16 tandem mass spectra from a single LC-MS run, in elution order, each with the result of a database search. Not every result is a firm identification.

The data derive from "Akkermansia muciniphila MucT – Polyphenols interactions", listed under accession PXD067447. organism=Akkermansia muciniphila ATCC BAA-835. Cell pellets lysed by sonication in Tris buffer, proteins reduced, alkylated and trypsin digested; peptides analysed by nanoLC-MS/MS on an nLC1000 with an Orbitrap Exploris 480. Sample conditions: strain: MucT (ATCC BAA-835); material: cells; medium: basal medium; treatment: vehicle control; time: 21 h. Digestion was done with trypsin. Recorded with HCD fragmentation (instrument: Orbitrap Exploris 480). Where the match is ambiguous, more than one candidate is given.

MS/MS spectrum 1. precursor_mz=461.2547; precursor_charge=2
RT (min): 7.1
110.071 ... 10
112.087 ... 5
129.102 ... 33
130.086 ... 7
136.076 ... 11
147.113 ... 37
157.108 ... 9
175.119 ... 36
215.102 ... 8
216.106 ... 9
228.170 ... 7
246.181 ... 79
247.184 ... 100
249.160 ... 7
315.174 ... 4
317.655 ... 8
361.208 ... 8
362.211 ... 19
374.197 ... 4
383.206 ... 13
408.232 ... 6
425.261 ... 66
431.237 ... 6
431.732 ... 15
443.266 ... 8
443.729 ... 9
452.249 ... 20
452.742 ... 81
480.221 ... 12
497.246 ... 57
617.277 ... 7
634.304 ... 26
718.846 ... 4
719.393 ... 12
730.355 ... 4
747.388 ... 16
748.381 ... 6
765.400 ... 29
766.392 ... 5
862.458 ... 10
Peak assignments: {"175.119": "y1 +R", "425.261": "y3 +HI", "765.400": "y6 +PQD", "383.206": "y6 2+", "497.246": "b4", "634.304": "b5 +H", "317.655": "b5 2+", "747.388": "b6 +I", "374.197": "b6 2+", "157.108": "y1-H2O", "408.232": "y3-NH3", "480.221": "b4-NH3", "617.277": "b5-NH3", "730.355": "b6-NH3", "719.393": "a6", "452.249": "precursor-H2O 2+", "452.742": "precursor-NH3 2+", "110.071": "immonium H", "112.087": "immonium R-NH3"}
Suggested sequence: RPQDHIR [secure, 98%]

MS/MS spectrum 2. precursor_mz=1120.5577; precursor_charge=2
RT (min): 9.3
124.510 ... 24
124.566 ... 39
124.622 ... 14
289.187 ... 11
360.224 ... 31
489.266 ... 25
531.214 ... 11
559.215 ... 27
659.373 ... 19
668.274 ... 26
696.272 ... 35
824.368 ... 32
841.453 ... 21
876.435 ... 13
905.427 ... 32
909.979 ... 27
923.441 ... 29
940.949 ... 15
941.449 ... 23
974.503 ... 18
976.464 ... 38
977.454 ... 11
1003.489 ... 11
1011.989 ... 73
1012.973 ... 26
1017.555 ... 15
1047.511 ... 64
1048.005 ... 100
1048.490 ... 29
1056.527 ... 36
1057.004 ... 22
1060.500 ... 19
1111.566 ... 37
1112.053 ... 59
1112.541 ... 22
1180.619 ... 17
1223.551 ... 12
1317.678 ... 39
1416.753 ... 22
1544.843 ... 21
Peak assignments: {"289.187": "y3 +AAK", "360.224": "y4 +A", "489.266": "y5 +E", "659.373": "y7 +AV", "1017.555": "y10 +TKE", "1180.619": "y11 +Y", "1317.678": "y12 +H", "1416.753": "y13 +V", "1544.843": "y14 +K", "841.453": "y15 2+ +H", "909.979": "y16 2+ +H", "974.503": "y17 2+ +E", "559.215": "b4", "696.272": "b5 +H", "824.368": "b6 +K", "923.441": "b7 +V", "1060.500": "b8 +H", "1223.551": "b9 +Y", "876.435": "b14 2+", "940.949": "b15 2+ +E", "976.464": "b16 2+ +A", "1011.989": "b17 2+ +A", "1047.511": "b18 2+ +A", "905.427": "b7-H2O", "668.274": "a5", "1111.566": "precursor-H2O 2+", "1112.053": "precursor-NH3 2+", "941.449": "b15 2+ M+1", "1048.005": "b18 2+ M+1"}
Suggested sequence: YEEHHKVHYTKEAVEAAAK [secure, 99%]

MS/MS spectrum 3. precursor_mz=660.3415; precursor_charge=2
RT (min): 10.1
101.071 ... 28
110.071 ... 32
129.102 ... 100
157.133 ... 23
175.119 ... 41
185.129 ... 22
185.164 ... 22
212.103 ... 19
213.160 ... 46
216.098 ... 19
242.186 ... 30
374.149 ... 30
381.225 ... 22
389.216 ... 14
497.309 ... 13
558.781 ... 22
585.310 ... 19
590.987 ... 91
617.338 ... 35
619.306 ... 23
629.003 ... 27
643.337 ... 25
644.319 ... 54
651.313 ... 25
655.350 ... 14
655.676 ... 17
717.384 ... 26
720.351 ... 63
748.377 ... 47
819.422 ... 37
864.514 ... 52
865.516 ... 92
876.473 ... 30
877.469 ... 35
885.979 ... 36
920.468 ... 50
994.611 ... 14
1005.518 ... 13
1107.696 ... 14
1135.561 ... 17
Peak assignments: {"389.216": "y5", "619.306": "y7 +TE", "720.351": "y8 +T", "819.422": "y9 +V", "920.468": "y10 +T", "1135.561": "y12 +SQ", "185.129": "b2 +LA", "129.102": "y1-H2O", "157.133": "a2", "101.071": "immonium Q"}
Suggested sequence: LASQTVTTEGAGGK [probable, 90%]

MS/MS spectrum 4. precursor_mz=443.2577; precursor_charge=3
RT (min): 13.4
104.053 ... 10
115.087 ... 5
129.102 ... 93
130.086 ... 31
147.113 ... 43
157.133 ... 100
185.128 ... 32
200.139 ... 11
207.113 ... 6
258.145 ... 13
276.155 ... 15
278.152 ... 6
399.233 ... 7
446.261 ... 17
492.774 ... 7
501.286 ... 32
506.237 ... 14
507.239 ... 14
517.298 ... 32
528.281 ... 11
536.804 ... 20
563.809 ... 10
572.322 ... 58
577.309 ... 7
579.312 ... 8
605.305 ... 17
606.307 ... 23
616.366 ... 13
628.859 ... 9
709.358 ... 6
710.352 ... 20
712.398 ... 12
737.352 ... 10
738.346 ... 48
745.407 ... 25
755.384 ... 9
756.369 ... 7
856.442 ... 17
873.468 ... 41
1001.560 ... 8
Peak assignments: {"147.113": "y1 +K", "276.155": "y2 +E", "446.261": "y4 +GI", "517.298": "y5 +A", "616.366": "y6 +V", "745.407": "y7 +E", "873.468": "y8 +Q", "1001.560": "y9 +K", "501.286": "y9 2+", "536.804": "y10 2+ +A", "572.322": "y11 2+ +A", "628.859": "y12 2+ +L", "185.128": "b2 +AL", "712.398": "b7", "129.102": "y1-H2O", "130.086": "y1-NH3", "258.145": "y2-H2O", "856.442": "y8-NH3", "492.774": "y9-NH3 2+", "563.809": "y11-NH3 2+", "157.133": "a2", "200.139": "internal AK", "399.233": "internal AAKQ"}
Suggested sequence: ALAAKQEVAGIEK [secure, 99%]

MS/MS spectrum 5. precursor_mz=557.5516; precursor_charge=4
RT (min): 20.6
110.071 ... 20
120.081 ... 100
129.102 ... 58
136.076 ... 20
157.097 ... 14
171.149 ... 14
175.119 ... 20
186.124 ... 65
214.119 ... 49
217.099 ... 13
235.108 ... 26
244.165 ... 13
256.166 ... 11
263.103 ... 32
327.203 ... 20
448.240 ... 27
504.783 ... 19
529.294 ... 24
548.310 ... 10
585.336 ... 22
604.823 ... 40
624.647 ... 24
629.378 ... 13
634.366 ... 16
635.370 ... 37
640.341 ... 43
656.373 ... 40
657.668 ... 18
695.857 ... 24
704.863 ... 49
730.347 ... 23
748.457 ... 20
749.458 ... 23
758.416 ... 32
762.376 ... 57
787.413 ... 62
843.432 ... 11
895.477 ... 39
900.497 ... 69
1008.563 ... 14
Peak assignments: none
Suggested sequence: none found

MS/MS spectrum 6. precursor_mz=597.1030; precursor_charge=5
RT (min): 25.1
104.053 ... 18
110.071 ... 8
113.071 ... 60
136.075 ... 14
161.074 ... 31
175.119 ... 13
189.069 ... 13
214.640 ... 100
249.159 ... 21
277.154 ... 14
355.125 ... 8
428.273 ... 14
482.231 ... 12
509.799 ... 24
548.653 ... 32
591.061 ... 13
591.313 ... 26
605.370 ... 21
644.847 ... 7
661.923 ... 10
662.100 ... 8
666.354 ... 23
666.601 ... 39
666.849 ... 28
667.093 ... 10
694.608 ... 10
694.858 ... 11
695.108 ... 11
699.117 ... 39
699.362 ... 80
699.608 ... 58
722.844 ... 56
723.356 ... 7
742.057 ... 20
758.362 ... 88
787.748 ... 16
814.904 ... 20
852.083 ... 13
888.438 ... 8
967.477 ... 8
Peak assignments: {"175.119": "y1 +R", "428.273": "y3 +PR", "214.640": "y3 2+", "509.799": "y8 2+", "548.653": "y13 3+", "742.057": "y18 3+", "787.748": "y19 3+ +H", "189.069": "b2 +GM", "852.083": "b22 3+", "161.074": "a2", "104.053": "immonium M", "110.071": "immonium H", "136.075": "immonium Y"}
Suggested sequence: GMMSTIHSYTNDQRILDLPHKDPRR [probable, 90%]

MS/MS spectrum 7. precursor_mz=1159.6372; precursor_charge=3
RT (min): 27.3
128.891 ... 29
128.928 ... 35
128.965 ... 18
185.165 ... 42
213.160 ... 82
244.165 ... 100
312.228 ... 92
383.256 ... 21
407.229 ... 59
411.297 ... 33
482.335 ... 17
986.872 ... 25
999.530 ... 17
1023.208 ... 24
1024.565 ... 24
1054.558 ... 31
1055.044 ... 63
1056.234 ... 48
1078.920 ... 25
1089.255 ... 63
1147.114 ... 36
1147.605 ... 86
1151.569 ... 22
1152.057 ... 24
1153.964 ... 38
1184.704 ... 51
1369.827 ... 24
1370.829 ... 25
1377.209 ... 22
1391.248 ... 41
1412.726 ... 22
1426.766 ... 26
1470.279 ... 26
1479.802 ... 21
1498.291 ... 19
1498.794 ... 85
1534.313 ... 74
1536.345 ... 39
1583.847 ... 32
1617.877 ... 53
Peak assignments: {"244.165": "y2 +PK", "407.229": "y3 +Y", "1184.704": "y12", "1369.827": "y14 +GK", "1498.291": "y30 2+", "213.160": "b2 +LV", "312.228": "b3 +V", "411.297": "b4 +V", "482.335": "b5 +A", "1054.558": "b21 2+", "1147.114": "b23 2+ +GK", "1470.279": "b31-H2O 2+", "185.165": "a2", "1153.964": "precursor-NH3 3+", "1370.829": "y14 M+1"}
Suggested sequence: LVVVAGSAGNGKEERPTPMVDGKPGLAGGIVIYPK [uncertain, 60%]

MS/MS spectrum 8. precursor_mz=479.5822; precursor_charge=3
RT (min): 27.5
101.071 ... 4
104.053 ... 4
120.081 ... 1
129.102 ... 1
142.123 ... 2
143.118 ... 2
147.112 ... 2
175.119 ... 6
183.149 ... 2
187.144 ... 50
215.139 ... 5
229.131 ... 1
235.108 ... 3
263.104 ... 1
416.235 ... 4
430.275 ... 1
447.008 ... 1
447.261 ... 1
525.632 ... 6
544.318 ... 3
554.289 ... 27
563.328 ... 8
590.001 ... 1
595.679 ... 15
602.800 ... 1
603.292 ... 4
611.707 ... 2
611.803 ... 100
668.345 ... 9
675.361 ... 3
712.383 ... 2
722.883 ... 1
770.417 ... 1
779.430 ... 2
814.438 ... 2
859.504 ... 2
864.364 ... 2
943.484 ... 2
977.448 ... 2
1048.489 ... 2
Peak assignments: {"175.119": "y1 +R", "544.318": "y5", "675.361": "y6 +M", "416.235": "y7 2+ +R", "554.289": "y9 2+ +FE", "611.803": "y10 2+ +D", "668.345": "y11 2+ +I", "215.139": "b2 +TI", "229.131": "y2-NH3", "814.438": "y7-NH3", "943.484": "y8-NH3", "602.800": "y10-H2O 2+", "603.292": "y10-NH3 2+", "187.144": "a2", "235.108": "internal DF-CO", "263.104": "internal DF", "101.071": "immonium Q", "104.053": "immonium M", "120.081": "immonium F"}
Suggested sequence: TIDFERMGQIAR [secure, 99%]

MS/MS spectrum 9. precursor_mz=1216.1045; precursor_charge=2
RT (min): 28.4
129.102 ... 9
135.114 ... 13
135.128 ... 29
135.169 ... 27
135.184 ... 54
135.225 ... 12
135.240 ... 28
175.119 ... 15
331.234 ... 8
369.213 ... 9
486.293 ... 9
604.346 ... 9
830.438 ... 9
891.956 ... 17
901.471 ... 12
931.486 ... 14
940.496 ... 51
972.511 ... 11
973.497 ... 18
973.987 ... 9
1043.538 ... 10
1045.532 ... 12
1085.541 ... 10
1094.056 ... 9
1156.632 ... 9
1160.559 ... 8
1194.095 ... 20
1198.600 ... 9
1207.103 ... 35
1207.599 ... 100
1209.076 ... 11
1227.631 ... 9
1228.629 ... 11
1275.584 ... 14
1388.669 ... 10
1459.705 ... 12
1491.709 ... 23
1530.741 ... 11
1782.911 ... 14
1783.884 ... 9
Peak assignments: {"331.234": "y3 +LAK", "604.346": "y5 +SW", "931.486": "y8 +PET", "1045.532": "y9 +N", "1160.559": "y10 +D", "1275.584": "y11 +D", "1388.669": "y12 +I", "1459.705": "y13 +A", "1530.741": "y14 +A", "830.438": "b9", "901.471": "b10 +A", "972.511": "b11 +A", "1043.538": "b12 +A", "1156.632": "b13 +I", "129.102": "y1-H2O", "1207.103": "precursor-H2O 2+", "1207.599": "precursor-NH3 2+"}
Suggested sequence: VKTATSGNAAAAIDDNPETSWLAK [probable, 90%]

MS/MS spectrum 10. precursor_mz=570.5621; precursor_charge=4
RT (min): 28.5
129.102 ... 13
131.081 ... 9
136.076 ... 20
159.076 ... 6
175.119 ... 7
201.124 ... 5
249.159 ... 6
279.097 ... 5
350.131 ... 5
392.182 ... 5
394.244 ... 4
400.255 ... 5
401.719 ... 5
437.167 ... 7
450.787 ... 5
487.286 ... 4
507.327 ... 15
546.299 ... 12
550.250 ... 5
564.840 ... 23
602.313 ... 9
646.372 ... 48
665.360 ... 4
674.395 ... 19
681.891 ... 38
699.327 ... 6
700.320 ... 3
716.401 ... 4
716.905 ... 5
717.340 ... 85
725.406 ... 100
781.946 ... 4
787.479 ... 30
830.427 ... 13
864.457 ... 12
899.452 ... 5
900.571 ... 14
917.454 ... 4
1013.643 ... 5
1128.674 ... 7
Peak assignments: {"175.119": "y1 +R", "546.299": "y4 +NKE", "674.395": "y5 +K", "787.479": "y6 +L", "394.244": "y6 2+", "900.571": "y7 +I", "450.787": "y7 2+", "1013.643": "y8 +L", "507.327": "y8 2+", "1128.674": "y9 +D", "564.840": "y9 2+", "646.372": "y10 2+ +Y", "681.891": "y11 2+ +A", "725.406": "y12 2+ +S", "781.946": "y13 2+ +I", "400.255": "b4", "487.286": "b5 +S", "602.313": "b6 +D", "717.340": "b7 +D", "830.427": "b8 +I", "917.454": "b9 +S", "716.401": "y12-H2O 2+", "699.327": "b7-H2O", "700.320": "b7-NH3", "899.452": "b9-H2O", "131.081": "internal TG-CO", "159.076": "internal TG", "201.124": "internal LS", "279.097": "internal YD", "392.182": "internal YDL", "437.167": "internal SAYD", "136.076": "immonium Y", "716.905": "y12-H2O 2+ M+1"}
Suggested sequence: KTGLSDDISAYDLILKNKER [secure, 99%]

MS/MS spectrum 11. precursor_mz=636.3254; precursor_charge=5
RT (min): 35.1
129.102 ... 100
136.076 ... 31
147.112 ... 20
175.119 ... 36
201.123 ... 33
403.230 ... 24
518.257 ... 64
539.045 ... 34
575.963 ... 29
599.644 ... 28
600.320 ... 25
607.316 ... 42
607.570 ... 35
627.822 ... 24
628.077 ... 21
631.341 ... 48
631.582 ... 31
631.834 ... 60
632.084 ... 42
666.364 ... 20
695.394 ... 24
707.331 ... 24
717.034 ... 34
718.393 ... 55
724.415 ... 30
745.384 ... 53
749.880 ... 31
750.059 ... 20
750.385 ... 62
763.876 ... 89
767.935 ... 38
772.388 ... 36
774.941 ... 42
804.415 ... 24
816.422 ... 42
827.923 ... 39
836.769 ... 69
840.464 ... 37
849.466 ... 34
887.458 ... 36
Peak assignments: {"175.119": "y1 +R", "717.034": "y19 3+", "750.059": "y20 3+ +V", "804.415": "y21 3+ +Y", "836.769": "y22 3+ +P", "750.385": "b8-NH3", "136.076": "immonium Y"}
Suggested sequence: NAVLNSAPYVAEFARVEGLDAHNHSIQVR [uncertain, 60%]

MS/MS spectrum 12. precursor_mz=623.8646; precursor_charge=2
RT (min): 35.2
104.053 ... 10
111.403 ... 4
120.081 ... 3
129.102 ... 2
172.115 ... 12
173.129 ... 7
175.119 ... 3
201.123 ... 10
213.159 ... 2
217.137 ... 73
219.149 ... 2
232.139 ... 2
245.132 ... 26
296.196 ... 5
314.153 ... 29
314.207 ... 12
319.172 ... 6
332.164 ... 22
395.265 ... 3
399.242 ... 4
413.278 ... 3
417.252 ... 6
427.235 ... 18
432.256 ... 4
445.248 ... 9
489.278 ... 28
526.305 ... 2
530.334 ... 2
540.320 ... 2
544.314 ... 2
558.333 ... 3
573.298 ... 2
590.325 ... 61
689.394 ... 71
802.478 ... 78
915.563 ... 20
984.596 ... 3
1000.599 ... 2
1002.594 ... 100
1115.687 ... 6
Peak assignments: {"175.119": "y1 +R", "232.139": "y2 +G", "319.172": "y3 +S", "432.256": "y4 +I", "489.278": "y5 +G", "590.325": "y6 +T", "689.394": "y7 +V", "802.478": "y8 +L", "915.563": "y9 +I", "1002.594": "y10 +S", "1115.687": "y11 +I", "245.132": "b2 +MI", "332.164": "b3 +S", "445.248": "b4 +I", "558.333": "b5 +L", "573.298": "y6-NH3", "314.153": "b3-H2O", "427.235": "b4-H2O", "540.320": "b5-H2O", "217.137": "a2", "417.252": "a4", "530.334": "a5", "173.129": "internal IS-CO", "201.123": "internal IS", "213.159": "internal LV", "296.196": "internal ISI-H2O", "314.207": "internal ISI", "413.278": "internal SILV", "104.053": "immonium M"}
Suggested sequence: MISILVTGISGR [secure, 99%]

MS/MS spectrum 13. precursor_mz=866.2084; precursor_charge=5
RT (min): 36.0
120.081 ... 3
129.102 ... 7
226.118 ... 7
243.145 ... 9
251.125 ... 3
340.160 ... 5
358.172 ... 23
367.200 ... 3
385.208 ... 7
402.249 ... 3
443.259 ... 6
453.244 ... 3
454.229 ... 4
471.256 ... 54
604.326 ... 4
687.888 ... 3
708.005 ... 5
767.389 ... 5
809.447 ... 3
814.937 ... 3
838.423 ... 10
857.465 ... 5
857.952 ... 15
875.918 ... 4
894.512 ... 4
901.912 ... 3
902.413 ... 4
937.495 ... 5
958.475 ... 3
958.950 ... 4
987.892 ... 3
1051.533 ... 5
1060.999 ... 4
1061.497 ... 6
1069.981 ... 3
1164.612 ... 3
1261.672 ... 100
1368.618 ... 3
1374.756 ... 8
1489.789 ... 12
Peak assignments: {"1368.618": "y11", "1060.999": "y18 2+", "901.912": "b16 2+", "251.125": "a2", "120.081": "immonium F", "902.413": "b16 2+ M+1", "1061.497": "y18 2+ M+1"}
Suggested sequence: MFDPNQKPDTARAENSIFGSPEADNLLPKDEFPDYAMR [uncertain, 60%]
Probable co-eluting peptide: NKDIPLNVAYAMLNR/2 at m/z 866.47, with b2 243.145, b3 358.172, y3 402.249, b4 471.256, y5 604.326, y6 767.389, y7 838.423, y8 937.495, y9 1051.533, y10 1164.612, y11 1261.672, y12 1374.756, y13 1489.789

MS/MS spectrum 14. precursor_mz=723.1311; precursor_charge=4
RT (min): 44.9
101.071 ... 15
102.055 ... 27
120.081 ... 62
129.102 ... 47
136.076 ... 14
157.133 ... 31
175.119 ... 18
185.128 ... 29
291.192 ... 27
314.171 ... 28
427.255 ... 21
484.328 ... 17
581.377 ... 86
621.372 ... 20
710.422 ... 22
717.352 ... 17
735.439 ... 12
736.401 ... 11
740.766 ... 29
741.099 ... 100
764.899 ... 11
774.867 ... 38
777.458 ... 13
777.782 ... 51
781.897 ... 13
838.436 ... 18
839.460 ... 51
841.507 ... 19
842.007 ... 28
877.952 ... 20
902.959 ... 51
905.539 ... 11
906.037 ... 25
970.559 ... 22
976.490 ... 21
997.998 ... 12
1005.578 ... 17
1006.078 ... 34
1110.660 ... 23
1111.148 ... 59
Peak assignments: {"175.119": "y1 +R", "484.328": "y4 +PVL", "581.377": "y5 +P", "291.192": "y5 2+", "710.422": "y6 +E", "839.460": "y7 +E", "781.897": "b13 2+", "838.436": "b14 2+ +L", "902.959": "b15 2+ +E", "976.490": "b16 2+ +F", "102.055": "immonium E", "120.081": "immonium F", "136.076": "immonium Y"}
Suggested sequence: MKWLYDNRDLIGGLEFVEEPPVLR [probable, 90%]

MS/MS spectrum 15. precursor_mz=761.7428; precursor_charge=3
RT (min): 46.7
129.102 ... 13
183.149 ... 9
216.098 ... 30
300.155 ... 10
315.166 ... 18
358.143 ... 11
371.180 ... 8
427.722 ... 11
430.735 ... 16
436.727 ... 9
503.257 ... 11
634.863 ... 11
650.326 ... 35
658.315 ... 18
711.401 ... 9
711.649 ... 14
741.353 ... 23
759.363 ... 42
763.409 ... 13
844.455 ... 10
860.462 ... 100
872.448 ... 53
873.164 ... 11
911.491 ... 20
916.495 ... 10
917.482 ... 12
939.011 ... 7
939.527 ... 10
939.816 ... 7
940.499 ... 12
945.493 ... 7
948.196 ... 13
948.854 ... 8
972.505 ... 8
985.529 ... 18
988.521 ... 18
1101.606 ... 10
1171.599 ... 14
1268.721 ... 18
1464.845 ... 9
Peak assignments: {"1268.721": "y11", "634.863": "y11 2+", "1464.845": "y13 +PV", "911.491": "y16 2+ +PME", "216.098": "b2 +SQ", "315.166": "b3 +V"}
Suggested sequence: SQVFPMEPVPEEELAALLKR [probable, 90%]

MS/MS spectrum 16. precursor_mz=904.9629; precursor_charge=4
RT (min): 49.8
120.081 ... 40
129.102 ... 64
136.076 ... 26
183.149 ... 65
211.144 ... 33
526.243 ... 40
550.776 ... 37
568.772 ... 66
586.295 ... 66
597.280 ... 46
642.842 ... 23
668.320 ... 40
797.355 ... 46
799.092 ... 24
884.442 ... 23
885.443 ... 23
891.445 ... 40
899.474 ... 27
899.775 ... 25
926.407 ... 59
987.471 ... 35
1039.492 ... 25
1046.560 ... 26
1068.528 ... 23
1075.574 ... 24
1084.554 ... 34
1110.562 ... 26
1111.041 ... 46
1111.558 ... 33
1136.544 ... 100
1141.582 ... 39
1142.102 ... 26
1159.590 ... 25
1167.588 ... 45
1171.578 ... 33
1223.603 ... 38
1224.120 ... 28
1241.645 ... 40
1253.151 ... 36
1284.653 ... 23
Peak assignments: {"526.243": "y4", "597.280": "y5 +A", "668.320": "y6 +A", "797.355": "y7 +E", "926.407": "y8 +E", "1039.492": "y9 +L", "1136.544": "y10 +P", "568.772": "y10 2+", "1110.562": "y19 2+", "1223.603": "y21 2+ +LI", "987.471": "b9", "550.776": "b10 2+ +L", "1171.578": "b11 +A", "586.295": "b11 2+", "1284.653": "b12 +L", "642.842": "b12 2+", "183.149": "internal PL-CO", "211.144": "internal PL", "136.076": "immonium Y"}
Suggested sequence: EASDKDVLELALIENLQRENLSPLEEAAGYMR [probable, 90%]